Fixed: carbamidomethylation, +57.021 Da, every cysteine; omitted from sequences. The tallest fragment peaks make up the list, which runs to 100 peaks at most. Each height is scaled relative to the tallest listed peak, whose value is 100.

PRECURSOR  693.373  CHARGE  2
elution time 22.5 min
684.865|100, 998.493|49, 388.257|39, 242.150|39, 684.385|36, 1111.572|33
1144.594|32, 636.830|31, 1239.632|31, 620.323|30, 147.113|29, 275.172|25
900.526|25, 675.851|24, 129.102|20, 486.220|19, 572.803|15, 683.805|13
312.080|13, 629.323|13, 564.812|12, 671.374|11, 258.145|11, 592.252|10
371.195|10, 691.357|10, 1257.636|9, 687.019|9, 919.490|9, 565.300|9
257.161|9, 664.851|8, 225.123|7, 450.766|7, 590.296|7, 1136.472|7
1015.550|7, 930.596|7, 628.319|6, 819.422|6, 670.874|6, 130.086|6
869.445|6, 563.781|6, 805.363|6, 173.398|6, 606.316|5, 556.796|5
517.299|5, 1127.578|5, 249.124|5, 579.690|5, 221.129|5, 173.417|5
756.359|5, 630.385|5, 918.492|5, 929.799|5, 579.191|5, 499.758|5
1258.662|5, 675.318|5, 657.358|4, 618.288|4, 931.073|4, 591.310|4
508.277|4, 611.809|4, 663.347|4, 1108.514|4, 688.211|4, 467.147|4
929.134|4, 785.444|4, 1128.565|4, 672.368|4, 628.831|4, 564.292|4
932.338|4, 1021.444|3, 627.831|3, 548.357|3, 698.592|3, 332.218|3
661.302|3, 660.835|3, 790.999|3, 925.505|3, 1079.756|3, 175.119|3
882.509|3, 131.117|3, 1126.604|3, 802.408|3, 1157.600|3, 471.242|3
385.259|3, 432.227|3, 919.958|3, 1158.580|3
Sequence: IQEDNRLELQK, 0.99
Modifications: none | Matched intensity: 60%
Peak assignments: 129.102: y1-H2O, 130.086: y1-NH3, 147.113: y1, 225.123: b2-NH3, 242.150: b2, 257.161: y2-H2O, 258.145: y2-NH3, 275.172: y2, 371.195: b3, 388.257: y3, 450.766: y7²⁺, 486.220: b4, 508.277: y8²⁺, 517.299: y4, 564.292: y9-NH3²⁺, 572.803: y9²⁺, 611.809: b10-NH3²⁺, 620.323: b10²⁺, 627.831: y10-H2O²⁺, 628.319: y10-NH3²⁺, 630.385: y5, 636.830: y10²⁺, 684.865: p-NH3²⁺, 756.359: b6, 869.445: b7, 882.509: y7-H2O, 900.526: y7, 998.493: b8, 1015.550: y8, 1111.572: b9, 1127.578: y9-NH3, 1144.594: y9, 1239.632: b10

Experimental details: Sample details: run type: standard. Precursors were fragmented using HCD. The sample consists of synthetic peptides.